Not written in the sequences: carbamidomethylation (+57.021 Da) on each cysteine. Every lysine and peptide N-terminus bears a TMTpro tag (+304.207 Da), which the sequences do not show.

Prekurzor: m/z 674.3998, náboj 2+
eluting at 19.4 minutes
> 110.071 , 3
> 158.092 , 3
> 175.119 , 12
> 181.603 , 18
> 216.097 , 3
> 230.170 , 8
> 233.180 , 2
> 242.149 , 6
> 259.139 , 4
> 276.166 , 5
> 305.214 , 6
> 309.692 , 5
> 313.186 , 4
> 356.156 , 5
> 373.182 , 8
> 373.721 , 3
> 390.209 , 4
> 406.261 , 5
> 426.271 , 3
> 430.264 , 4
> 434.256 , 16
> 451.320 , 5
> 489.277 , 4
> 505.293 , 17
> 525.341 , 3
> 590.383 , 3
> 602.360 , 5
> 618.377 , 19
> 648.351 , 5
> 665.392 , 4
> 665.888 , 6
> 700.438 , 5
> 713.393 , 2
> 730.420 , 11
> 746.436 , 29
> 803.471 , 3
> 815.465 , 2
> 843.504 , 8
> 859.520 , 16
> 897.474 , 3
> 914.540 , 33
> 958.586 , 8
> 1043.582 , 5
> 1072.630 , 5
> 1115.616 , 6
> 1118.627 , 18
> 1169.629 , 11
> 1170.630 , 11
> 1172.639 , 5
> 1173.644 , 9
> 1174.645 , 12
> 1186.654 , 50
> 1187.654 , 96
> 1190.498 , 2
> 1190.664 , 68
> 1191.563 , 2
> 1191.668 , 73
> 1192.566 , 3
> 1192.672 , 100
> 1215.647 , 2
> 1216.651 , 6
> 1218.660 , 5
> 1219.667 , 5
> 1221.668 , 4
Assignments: {"y(1) +R": 175.119, "y(2) +T": 276.166, "y(3) +N": 390.209, "y(4) +V": 489.277, "y(5) +L": 602.360, "y(6) +Q": 730.420, "y(7) +I": 843.504, "y(8) +A": 914.540, "b(1) +E": 434.256, "b(2) +A": 505.293, "b(3) +I": 618.377, "b(4) +Q": 746.436, "b(5) +L": 859.520, "b(6) +V": 958.586, "b(7) +N": 1072.630, "y(1)-NH3": 158.092, "y(2)-NH3": 259.139, "y(3)-NH3": 373.182, "y(6)-NH3": 713.393, "a(1)": 406.261, "a(3)": 590.383, "precursor-H2O 2+": 665.392, "precursor-NH3 2+": 665.888, "AIQ internal": 313.186, "AIQL internal": 426.271, "cleaved tag": 305.214}
Ranking: {"EAIQLVNTR": "99%"}
Precursor mass error: +0.6 ppm
Backbone bonds with an ion: 8 of 8
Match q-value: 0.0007
Source protein: Delta-1-pyrroline-5-carboxylate synthase (Aldh18a1, Q9Z110)
Location: 531-539
Order taken from the database: none

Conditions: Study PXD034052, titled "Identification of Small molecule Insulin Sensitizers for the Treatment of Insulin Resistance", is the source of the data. The biological source of the sample is Mus musculus. Sample details: multiplex: pooled TMTpro-16plex channels of mixed experimental conditions. Proteolysis: trypsin. Precursors were fragmented using HCD; instrument: Orbitrap Eclipse.